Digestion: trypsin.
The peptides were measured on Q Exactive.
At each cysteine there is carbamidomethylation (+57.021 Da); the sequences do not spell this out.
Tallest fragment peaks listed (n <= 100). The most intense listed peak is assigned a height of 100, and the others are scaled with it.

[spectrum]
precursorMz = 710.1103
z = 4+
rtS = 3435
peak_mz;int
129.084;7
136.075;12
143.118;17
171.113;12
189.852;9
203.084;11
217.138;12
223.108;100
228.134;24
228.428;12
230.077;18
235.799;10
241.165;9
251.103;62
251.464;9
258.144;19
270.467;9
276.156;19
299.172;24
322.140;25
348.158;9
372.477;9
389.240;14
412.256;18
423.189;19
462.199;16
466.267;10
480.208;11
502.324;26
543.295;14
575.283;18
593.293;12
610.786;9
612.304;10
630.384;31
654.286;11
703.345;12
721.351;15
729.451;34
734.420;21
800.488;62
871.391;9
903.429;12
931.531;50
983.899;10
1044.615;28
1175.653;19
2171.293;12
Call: SYATGIQAQGGTNINDAMLMAVQLLEK - 99%
Mods: none
Bonds covered: 15 of 26
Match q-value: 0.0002
Source protein: Inter-alpha-trypsin inhibitor heavy chain H4 (ITIH4, Q3T052)
Measured neutral mass: 2836.412 Da
Marked peaks:
m/z 136.075: imm(Y)
m/z 143.118: internal GI-CO
m/z 171.113: internal GI
m/z 203.084: internal AM
m/z 223.108: a2
m/z 228.134: internal NI
m/z 230.077: internal ND
m/z 251.103: b2
m/z 258.144: y2-H2O
m/z 276.156: y2
m/z 299.172: internal GIQ
m/z 322.140: b3
m/z 389.240: y3
m/z 412.256: internal AVQL
m/z 423.189: b4
m/z 462.199: b5-H2O
m/z 466.267: y8 2+
m/z 480.208: b5
m/z 502.324: y4
m/z 575.283: b6-H2O
m/z 593.293: b6
m/z 630.384: y5
m/z 703.345: b7-H2O
m/z 721.351: b7
m/z 729.451: y6
m/z 800.488: y7
m/z 903.429: b9-NH3
m/z 931.531: y8
m/z 1044.615: y9
m/z 1175.653: y10